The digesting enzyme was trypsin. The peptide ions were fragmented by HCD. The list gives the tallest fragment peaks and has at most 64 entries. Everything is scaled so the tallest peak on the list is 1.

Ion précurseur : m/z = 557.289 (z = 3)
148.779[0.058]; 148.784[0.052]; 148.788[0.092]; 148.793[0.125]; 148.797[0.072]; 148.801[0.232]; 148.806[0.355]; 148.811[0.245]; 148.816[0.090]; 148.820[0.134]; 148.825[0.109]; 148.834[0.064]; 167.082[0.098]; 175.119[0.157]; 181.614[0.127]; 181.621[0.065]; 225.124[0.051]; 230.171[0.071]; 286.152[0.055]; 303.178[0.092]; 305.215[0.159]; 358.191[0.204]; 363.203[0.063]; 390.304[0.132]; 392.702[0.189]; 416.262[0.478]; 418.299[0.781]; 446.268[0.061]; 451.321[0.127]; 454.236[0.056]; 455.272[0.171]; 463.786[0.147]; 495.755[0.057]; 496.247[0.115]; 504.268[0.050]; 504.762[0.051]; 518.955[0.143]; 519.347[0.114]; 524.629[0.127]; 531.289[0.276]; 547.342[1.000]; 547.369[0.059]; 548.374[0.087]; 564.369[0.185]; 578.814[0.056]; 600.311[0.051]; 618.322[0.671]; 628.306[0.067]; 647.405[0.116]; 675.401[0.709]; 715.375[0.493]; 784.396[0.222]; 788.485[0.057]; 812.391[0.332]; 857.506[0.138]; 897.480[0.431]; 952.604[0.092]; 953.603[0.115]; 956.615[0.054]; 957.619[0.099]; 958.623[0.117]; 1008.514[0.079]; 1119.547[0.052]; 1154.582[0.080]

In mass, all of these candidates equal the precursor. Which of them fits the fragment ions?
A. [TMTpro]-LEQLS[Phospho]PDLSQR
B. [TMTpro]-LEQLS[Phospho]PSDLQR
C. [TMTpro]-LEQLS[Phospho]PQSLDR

Answer: B

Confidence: 0.99
Assignments: y1 = 175.119 | y2-NH3 = 286.152 | y2 = 303.178 | tag ion = 305.215 | y6++ = 358.191 | a1 = 390.304 | y7-H3PO4++ = 392.702 | y3 = 416.262 | b1 = 418.299 | a2 = 519.347 | parent-H3PO4+++ = 524.629 | y4 = 531.289 | b2 = 547.342 | y5-H2O = 600.311 | y5 = 618.322 | a3 = 647.405 | b3 = 675.401 | y6 = 715.375 | y7-H3PO4 = 784.396 | b4 = 788.485 | b5-H3PO4 = 857.506 | y8-H3PO4 = 897.480 | y10-H3PO4 = 1154.582